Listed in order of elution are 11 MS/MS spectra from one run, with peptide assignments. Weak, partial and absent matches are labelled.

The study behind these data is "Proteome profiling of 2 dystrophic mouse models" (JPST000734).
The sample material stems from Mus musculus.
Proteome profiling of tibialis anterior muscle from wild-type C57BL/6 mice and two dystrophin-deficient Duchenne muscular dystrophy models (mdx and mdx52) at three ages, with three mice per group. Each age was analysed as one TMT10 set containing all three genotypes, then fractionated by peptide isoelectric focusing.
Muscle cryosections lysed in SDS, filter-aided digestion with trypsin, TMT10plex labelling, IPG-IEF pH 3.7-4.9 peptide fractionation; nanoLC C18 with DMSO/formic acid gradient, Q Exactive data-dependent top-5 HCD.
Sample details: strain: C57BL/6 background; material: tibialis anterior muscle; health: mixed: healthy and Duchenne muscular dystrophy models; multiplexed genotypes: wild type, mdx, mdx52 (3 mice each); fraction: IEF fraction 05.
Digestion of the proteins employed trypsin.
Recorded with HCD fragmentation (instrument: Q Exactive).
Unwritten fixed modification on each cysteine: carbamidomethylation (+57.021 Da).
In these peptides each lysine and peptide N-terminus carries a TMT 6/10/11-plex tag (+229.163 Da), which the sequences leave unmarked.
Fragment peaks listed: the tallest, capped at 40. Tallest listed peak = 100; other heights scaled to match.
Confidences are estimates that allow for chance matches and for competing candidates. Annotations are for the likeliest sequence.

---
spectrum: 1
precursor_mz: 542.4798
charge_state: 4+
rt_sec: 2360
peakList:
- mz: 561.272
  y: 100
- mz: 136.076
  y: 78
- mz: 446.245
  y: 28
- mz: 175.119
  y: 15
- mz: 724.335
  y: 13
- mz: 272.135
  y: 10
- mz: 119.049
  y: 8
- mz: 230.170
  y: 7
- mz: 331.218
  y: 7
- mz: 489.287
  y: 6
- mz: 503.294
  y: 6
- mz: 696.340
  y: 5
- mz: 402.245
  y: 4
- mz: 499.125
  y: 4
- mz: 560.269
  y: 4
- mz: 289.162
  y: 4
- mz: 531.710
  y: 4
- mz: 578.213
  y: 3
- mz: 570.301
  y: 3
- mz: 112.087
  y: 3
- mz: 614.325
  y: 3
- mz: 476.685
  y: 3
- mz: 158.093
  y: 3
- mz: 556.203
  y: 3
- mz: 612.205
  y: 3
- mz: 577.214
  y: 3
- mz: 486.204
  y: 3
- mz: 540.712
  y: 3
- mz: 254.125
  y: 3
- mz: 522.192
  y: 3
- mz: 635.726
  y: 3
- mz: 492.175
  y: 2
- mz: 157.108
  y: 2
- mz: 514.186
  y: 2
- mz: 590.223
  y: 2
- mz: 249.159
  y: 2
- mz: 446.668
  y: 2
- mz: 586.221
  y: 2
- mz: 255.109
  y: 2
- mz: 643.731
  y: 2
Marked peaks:
- y1 +R, 175.119
- y2 +N, 289.162
- y3 +I, 402.245
- y4 +T, 503.294
- b1 +T, 331.218
- b2 +D, 446.245
- b3 +D, 561.272
- b4 +Y, 724.335
- y1-H2O, 157.108
- y1-NH3, 158.093
- y2-NH3, 272.135
- a4, 696.340
- immonium R-NH3, 112.087
- immonium Y, 136.076
- whole tag, 230.170
Likeliest peptide: TDDYLDQPCCETINR and a calcium ion in place of two protons (+37.947 Da), position not fixed by the fragments
Conf.: probable, 90%
Alternatives: none
Protein match: Rab GDP dissociation inhibitor beta (Gdi2, Q61598)

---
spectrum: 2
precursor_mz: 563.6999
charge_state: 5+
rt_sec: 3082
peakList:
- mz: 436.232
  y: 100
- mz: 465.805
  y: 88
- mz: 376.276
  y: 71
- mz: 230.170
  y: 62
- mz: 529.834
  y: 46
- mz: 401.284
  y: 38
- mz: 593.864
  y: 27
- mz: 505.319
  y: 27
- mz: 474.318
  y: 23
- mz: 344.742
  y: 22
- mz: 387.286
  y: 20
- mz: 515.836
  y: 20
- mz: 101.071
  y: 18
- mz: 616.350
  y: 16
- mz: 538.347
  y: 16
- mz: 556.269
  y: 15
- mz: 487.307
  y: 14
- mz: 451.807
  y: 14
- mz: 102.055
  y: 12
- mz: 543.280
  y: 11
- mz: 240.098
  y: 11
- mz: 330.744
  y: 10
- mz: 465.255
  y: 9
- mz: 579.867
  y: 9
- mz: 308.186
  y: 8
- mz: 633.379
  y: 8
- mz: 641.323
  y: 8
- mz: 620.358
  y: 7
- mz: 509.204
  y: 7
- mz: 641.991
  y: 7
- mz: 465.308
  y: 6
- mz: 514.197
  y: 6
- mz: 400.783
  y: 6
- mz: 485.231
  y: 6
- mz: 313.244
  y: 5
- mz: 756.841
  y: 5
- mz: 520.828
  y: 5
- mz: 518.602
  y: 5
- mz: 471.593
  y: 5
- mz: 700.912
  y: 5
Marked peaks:
- y1 +K, 376.276
- y2 +E, 505.319
- y3 +Q, 633.379
- b2 2+ +TK, 344.742
- b3 2+ +L, 401.284
- b4 2+ +E, 465.805
- b5 2+ +Q, 529.834
- b6 2+ +Q, 593.864
- b8 2+ +VD, 700.912
- y2-H2O, 487.307
- y3-NH3, 616.350
- y3-H2O 2+, 308.186
- b5-H2O 2+, 520.828
- immonium Q, 101.071
- immonium E, 102.055
- whole tag, 230.170
Likeliest peptide: TKLEQQVDDLEGSLEQEK + a calcium ion in place of two protons (+37.947 Da) (site open)
Conf.: probable, 90%
Alternatives: none

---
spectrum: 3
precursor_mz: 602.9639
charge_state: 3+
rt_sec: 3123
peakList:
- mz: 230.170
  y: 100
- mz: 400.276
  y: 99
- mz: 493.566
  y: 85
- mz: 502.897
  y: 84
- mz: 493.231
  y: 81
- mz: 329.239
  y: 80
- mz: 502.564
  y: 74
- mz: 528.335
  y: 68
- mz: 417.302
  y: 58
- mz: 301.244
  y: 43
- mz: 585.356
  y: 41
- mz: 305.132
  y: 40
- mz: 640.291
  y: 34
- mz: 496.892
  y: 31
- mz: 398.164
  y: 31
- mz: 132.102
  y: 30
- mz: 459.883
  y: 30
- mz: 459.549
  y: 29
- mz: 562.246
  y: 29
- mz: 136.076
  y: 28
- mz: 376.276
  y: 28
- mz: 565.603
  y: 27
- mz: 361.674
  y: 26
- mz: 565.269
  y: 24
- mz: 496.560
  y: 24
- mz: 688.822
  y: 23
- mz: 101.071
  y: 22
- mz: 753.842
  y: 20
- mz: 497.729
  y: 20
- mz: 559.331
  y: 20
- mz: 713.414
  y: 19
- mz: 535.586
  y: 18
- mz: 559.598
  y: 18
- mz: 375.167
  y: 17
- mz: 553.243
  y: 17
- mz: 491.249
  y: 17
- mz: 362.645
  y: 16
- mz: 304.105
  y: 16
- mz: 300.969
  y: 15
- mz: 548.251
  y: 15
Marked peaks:
- y1 +L, 132.102
- b1 +V, 329.239
- b2 +A, 400.276
- b3 +Q, 528.335
- b4 +G, 585.356
- b5 +Q, 713.414
- y5-H2O, 548.251
- a1, 301.244
- immonium Q, 101.071
- whole tag, 230.170
Likeliest peptide: VAQGQGEGEVGPEVAL + a potassium ion in place of a proton (+37.956 Da) (site open)
Conf.: uncertain, 40%
Alternatives: none

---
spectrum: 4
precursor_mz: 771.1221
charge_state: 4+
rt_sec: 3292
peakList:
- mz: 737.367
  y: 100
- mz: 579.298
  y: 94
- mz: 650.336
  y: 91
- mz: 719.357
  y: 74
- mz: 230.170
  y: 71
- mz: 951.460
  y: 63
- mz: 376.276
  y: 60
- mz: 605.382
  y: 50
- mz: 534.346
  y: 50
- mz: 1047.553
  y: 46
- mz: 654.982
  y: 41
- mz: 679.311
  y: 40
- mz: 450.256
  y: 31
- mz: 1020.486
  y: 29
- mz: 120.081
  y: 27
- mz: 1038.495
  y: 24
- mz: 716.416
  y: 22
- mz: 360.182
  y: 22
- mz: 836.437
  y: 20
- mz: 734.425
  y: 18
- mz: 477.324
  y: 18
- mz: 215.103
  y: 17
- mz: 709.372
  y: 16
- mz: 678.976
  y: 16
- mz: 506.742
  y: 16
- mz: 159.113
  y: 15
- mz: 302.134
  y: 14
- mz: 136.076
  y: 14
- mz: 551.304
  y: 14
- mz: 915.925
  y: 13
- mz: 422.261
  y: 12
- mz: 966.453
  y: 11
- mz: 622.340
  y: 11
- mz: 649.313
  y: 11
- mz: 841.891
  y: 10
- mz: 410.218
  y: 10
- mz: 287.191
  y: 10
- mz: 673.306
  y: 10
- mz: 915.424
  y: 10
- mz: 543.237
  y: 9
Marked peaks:
- y1 +K, 376.276
- y2 +T, 477.324
- y3 +G, 534.346
- y4 +A, 605.382
- y5 +E, 734.425
- y8 +PSE, 1047.553
- y15 2+, 841.891
- y16 2+ +F, 915.424
- b1 +G, 287.191
- b2 +Y, 450.256
- b3 +E, 579.298
- b4 +A, 650.336
- b5 +S, 737.367
- b6 +V, 836.437
- b7 +D, 951.460
- b8 +S, 1038.495
- y5-H2O, 716.416
- b5-H2O, 719.357
- b8-H2O, 1020.486
- a2, 422.261
- a3, 551.304
- a4, 622.340
- a5, 709.372
- int(VD), 215.103
- int(SVD), 302.134
- immonium F, 120.081
- immonium Y, 136.076
- whole tag, 230.170
- y16 2+ isotope, 915.925
Likeliest peptide: GYEASVDSLTFGAVTGPDPSEEAGTK + a calcium ion in place of two protons (+37.947 Da) (site open)
Conf.: probable, 90%
Alternatives: none
Protein match: Protein-glutamine gamma-glutamyltransferase 2 (Tgm2, P21981)

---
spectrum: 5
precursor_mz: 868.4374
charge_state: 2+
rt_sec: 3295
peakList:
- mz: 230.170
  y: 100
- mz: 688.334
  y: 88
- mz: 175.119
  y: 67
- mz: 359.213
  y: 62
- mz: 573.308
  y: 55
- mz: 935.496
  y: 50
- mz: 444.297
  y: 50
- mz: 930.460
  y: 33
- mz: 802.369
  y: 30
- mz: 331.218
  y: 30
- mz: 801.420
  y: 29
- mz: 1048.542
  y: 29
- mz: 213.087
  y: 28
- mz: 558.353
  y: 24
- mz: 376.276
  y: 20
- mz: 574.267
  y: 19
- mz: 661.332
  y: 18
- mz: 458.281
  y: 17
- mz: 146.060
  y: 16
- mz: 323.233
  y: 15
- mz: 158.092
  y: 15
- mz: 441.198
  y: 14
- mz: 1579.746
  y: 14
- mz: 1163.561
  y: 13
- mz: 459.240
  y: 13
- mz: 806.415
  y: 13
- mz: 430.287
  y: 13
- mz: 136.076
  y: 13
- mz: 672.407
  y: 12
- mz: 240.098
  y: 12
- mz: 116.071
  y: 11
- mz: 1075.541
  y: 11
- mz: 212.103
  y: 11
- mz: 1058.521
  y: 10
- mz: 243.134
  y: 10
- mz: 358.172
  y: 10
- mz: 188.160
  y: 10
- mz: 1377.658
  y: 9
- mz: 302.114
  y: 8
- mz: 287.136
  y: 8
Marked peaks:
- y1 +R, 175.119
- y6, 806.415
- y8 +LE, 1048.542
- y9 +D, 1163.561
- y11 +VD, 1377.658
- b1 +E, 359.213
- b2 +V, 458.281
- b3 +D, 573.308
- b4 +D, 688.334
- b5 +L, 801.420
- b6 +E, 930.460
- b7 +Q, 1058.521
- y1-NH3, 158.092
- y2-NH3, 287.136
- y3-NH3, 358.172
- y5-NH3, 661.332
- a1, 331.218
- a2, 430.287
- int(LE), 243.134
- whole tag, 230.170
Likeliest peptide: EVDDLEQW(+3.99)IAER
Conf.: probable, 90%
Alternatives: none
PTMs: oxidation to kynurenine on W8 | Protein match: Spectrin beta chain, non-erythrocytic 1 (Sptbn1, Q62261)

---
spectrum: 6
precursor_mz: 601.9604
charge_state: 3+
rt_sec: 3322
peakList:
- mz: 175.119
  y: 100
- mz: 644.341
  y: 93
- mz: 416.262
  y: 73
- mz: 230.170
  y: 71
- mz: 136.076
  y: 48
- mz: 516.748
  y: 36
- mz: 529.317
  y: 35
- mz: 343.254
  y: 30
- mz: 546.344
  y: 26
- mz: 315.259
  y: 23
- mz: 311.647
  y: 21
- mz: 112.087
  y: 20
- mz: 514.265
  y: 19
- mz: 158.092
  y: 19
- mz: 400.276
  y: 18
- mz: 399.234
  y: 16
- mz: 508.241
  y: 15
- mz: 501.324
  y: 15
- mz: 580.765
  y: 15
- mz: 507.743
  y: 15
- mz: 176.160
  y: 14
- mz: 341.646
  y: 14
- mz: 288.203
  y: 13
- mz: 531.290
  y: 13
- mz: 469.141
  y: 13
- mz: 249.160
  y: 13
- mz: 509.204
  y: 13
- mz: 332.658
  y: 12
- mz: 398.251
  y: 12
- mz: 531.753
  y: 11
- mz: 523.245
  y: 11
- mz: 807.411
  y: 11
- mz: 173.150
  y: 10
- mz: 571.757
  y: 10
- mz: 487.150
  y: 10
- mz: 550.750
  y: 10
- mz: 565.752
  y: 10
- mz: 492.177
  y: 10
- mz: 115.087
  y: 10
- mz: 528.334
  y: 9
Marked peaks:
- y1 +R, 175.119
- y2 +L, 288.203
- y3 +Q, 416.262
- y4 +D, 531.290
- y9 2+, 580.765
- b1 +I, 343.254
- b2 +G, 400.276
- b3 +E, 529.317
- b4 +D, 644.341
- b5 +Y, 807.411
- y1-NH3, 158.092
- y3-H2O, 398.251
- y3-NH3, 399.234
- y4-NH3, 514.265
- y9-H2O 2+, 571.757
- a1, 315.259
- a3, 501.324
- immonium R-NH3, 112.087
- immonium Y, 136.076
- whole tag, 230.170
Likeliest peptide: IGEDYISDLDQLR and a calcium ion in place of two protons (+37.947 Da), position not fixed by the fragments
Conf.: probable, 90%
Alternatives: none
Protein match: Glycogen phosphorylase, muscle form (Pygm, Q9WUB3)

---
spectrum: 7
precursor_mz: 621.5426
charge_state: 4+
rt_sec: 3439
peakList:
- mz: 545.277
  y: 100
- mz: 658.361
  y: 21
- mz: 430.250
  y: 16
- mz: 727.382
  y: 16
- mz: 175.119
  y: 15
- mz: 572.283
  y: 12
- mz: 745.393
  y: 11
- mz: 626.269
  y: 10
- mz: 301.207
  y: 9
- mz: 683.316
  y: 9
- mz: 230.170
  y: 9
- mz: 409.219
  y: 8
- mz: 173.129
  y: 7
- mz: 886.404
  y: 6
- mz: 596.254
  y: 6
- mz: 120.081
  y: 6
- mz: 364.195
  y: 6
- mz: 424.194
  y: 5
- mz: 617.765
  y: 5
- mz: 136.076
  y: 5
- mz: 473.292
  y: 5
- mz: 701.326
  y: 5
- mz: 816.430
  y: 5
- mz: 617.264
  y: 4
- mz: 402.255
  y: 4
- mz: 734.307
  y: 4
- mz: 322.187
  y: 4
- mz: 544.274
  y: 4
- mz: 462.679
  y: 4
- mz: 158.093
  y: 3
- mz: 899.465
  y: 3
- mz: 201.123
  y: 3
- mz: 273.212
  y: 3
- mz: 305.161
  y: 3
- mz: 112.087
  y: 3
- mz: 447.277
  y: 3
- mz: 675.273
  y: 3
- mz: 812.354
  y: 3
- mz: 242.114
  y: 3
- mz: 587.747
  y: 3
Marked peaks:
- y1 +R, 175.119
- y2 +F, 322.187
- y3 +S, 409.219
- y4 +Y, 572.283
- y5 +E, 701.326
- y7 +GQ, 886.404
- y10 2+ +VVE(+37.95), 626.269
- y12 2+ +TD, 734.307
- b1 +A, 301.207
- b2 +E, 430.250
- b3 +D, 545.277
- b4 +L, 658.361
- b5 +S, 745.393
- b6 +A, 816.430
- y1-NH3, 158.093
- y2-NH3, 305.161
- y5-H2O, 683.316
- y6-NH3, 812.354
- y10-H2O 2+, 617.264
- y11-NH3 2+, 675.273
- b5-H2O, 727.382
- b7-H2O, 899.465
- a1, 273.212
- a2, 402.255
- int(LS-CO), 173.129
- int(LS), 201.123
- immonium R-NH3, 112.087
- immonium F, 120.081
- immonium Y, 136.076
- whole tag, 230.170
- y10-H2O 2+ isotope, 617.765
Likeliest peptide: AEDLSATVTDVVEGQEYSFR + a calcium ion in place of two protons (+37.947 Da) (site open)
Conf.: probable, 90%
Alternatives: none
Protein match: Titin (Ttn, A2ASS6)

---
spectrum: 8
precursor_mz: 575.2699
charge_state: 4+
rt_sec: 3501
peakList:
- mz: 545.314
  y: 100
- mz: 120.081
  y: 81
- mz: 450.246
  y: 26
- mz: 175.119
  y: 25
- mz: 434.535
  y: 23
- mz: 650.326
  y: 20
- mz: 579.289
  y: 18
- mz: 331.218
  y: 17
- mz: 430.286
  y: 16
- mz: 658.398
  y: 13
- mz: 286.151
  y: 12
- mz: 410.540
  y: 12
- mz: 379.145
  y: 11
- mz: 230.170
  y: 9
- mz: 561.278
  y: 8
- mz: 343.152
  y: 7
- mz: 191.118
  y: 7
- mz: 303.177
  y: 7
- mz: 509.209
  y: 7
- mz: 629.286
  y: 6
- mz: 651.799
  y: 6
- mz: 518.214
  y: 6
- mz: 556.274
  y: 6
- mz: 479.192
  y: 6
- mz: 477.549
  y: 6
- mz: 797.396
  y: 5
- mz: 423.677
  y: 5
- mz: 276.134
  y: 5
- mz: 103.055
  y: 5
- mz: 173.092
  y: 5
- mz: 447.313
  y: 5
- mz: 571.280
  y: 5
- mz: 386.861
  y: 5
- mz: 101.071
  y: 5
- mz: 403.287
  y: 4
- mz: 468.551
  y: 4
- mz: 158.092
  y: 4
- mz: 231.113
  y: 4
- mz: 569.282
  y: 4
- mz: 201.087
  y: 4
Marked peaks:
- y1 +R, 175.119
- y2 +Q, 303.177
- y3 +F, 450.246
- y4 +E, 579.289
- y5 +A, 650.326
- y6 +F, 797.396
- y8 2+ +E(+37.95)A, 518.214
- b1 +T, 331.218
- b2 +V, 430.286
- b3 +D, 545.314
- b4 +L, 658.398
- y1-NH3, 158.092
- y2-NH3, 286.151
- y4-H2O, 561.278
- y8-H2O 2+, 509.209
- int(AE-CO), 173.092
- int(AE), 201.087
- int(FQ), 276.134
- immonium Q, 101.071
- immonium F, 120.081
- whole tag, 230.170
Likeliest peptide: TVDLSGQAFDEAFAEFQR, carrying a calcium ion in place of two protons (+37.947 Da) at an undetermined site
Conf.: probable, 90%
Alternatives: none
Protein match: Myomesin-1 (Myom1, Q62234)

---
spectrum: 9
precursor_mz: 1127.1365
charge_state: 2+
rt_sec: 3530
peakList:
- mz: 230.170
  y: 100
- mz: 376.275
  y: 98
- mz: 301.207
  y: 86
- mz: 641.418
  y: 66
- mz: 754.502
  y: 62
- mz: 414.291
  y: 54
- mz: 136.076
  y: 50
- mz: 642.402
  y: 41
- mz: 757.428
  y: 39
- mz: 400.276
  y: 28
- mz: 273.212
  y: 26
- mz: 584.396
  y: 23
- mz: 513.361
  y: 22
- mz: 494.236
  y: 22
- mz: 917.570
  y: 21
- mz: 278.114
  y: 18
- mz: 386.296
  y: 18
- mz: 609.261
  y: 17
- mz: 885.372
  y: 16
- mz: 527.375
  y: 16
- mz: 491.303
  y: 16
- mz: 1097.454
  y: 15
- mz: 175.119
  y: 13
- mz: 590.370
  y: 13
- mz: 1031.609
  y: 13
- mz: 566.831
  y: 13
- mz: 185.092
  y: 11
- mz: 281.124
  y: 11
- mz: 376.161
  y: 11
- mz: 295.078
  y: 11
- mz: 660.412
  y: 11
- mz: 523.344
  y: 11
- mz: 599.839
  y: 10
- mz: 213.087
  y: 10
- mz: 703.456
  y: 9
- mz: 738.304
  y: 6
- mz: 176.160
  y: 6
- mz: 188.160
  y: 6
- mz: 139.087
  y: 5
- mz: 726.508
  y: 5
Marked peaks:
- y1 +K, 376.275
- y2 +D, 491.303
- y3 +V, 590.370
- y4 +I, 703.456
- b1 +A, 301.207
- b2 +I, 414.291
- b3 +I, 527.375
- b4 +D, 642.402
- b5 +N(+0.98), 757.428
- a1, 273.212
- a2, 386.296
- immonium Y, 136.076
- whole tag, 230.170
Likeliest peptide: AIIDN(+0.98)TESYSLLIVDK
Conf.: secure, 99%
Alternatives: none
PTMs: deamidation on N5 | Protein match: Titin (Ttn, A2ASS6)

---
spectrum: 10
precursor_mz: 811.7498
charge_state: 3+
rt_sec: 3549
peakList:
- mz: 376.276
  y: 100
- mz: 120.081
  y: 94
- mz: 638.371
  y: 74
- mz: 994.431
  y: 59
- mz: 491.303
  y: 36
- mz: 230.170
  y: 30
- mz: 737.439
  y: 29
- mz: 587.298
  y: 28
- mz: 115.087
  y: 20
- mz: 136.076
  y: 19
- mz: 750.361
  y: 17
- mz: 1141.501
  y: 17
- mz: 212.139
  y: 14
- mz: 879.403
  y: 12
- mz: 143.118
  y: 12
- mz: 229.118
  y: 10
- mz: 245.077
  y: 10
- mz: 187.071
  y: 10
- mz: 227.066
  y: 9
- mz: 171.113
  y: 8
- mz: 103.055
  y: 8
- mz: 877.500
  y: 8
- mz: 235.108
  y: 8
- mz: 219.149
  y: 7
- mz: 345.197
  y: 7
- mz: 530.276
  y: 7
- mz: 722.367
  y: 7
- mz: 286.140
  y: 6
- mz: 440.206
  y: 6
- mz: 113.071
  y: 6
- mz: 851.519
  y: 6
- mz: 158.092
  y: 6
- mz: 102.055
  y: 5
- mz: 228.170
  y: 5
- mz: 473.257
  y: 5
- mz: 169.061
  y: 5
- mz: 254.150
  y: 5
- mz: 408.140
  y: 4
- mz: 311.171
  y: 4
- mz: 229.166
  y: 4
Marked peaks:
- y1 +K, 376.276
- y2 +D, 491.303
- y3 +F, 638.371
- y4 +V, 737.439
- b1 +D, 345.197
- b2 +Q, 473.257
- b3 +G, 530.276
- b4 +G, 587.298
- b5 +Y, 750.361
- b6 +E, 879.403
- b7 +D, 994.431
- b8 +F, 1141.501
- a5, 722.367
- int(GL-CO), 143.118
- int(EG-H2O), 169.061
- int(GL), 171.113
- int(EG), 187.071
- int(ED-H2O), 227.066
- int(VE), 229.118
- int(ED), 245.077
- int(VEG), 286.140
- int(YED), 408.140
- immonium E, 102.055
- immonium F, 120.081
- immonium Y, 136.076
- whole tag, 230.170
Likeliest peptide: DQGGYEDFVEGLRVFDK picked at isotope +1
Conf.: probable, 90%
Alternatives: none
PTMs: only the fixed ones | Protein match: Myosin light chain 1/3, skeletal muscle isoform (Myl1, P05977)

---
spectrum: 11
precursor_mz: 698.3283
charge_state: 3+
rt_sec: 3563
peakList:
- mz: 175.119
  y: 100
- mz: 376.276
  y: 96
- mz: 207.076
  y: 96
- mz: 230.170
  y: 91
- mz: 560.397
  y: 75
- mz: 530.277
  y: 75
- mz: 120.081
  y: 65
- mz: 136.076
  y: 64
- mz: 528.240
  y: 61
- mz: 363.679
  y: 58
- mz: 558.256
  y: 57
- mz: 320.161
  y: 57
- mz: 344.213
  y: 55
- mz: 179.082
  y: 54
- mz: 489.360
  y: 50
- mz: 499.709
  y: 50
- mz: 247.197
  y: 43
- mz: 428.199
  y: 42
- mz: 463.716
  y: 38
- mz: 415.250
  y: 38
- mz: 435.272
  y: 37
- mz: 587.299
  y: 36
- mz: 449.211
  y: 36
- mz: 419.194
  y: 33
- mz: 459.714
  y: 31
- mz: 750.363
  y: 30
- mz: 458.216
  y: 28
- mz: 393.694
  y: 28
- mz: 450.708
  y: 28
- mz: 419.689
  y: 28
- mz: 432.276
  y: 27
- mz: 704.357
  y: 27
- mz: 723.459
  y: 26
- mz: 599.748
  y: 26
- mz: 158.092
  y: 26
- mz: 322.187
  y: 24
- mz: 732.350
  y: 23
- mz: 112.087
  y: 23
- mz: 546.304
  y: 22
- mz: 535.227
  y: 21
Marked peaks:
- y1 +R, 175.119
- y2 +F, 322.187
- y3 +I, 435.272
- y7 2+, 458.216
- y9 2+ +AE, 558.256
- b1 +N, 344.213
- b2 +A, 415.250
- b3 +D, 530.277
- b4 +G, 587.299
- b5 +Y, 750.363
- y1-NH3, 158.092
- y4-H2O, 546.304
- y7-H2O 2+, 449.211
- b5-H2O, 732.350
- immonium R-NH3, 112.087
- immonium F, 120.081
- immonium Y, 136.076
- whole tag, 230.170
Likeliest peptide: NADGYIDAEELAEIFR with a calcium ion in place of two protons (+37.947 Da); the site is not settled
Conf.: probable, 90%
Alternatives: none
Protein match: Troponin C, skeletal muscle (Tnnc2, P20801)